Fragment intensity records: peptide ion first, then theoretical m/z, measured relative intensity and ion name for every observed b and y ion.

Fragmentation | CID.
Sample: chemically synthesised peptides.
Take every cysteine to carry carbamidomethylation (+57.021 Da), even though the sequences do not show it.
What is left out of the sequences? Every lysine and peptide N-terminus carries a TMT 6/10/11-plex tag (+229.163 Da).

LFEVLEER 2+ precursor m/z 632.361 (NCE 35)
304.162 74 y2+
343.254 15 b1+
433.204 3 y3+
490.323 8 b2+
546.288 4 y4+
619.365 32 b3+
645.357 20 y5+
718.434 27 b4+
774.399 8 y6+
831.518 32 b5+
921.468 31 y7+
960.560 100 b6+
1089.603 27 b7+

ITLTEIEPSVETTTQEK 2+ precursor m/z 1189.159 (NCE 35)
343.254 2 b1+
376.276 4 y1+
444.302 7 b2+
505.318 5 y2+
557.386 10 b3+
633.377 3 y3+
658.434 14 b4+
734.425 5 y4+
787.476 49 b5+
835.472 4 y5+
900.560 41 b6+
936.520 14 y6+
1029.603 92 b7+
1065.562 16 y7+
1126.656 2 b8+
1164.631 4 y8+
1213.688 2 b9+
1251.663 6 y9+
1312.756 4 b10+
1348.716 100 y10+
1441.799 6 b11+
1477.758 32 y11+
1542.846 2 b12+
1590.842 20 y12+
1719.885 7 y13+
1820.933 9 y14+
1873.000 1 b15+
1934.017 3 y15+

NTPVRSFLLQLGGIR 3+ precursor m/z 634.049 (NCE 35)
344.213 10 b1+
345.224 4 y3+
399.245 19 b5++
402.246 15 y4+
442.761 6 b6++
445.261 19 b2+
508.816 1 y9++
515.330 18 y5+
516.295 13 b7++
542.314 1 b3+
572.837 17 b8++
641.382 11 b4+
643.389 15 y6+
679.917 10 y12++
693.409 67 b10++
728.443 29 y13++
749.951 24 b11++
756.473 38 y7+
778.462 40 b12++
806.972 100 b13++
863.514 20 b14++
869.557 17 y8+
1016.625 11 y9+
1031.583 1 b7+
1103.657 17 y10+
1144.668 3 b8+
1257.752 2 b9+
1385.810 1 b10+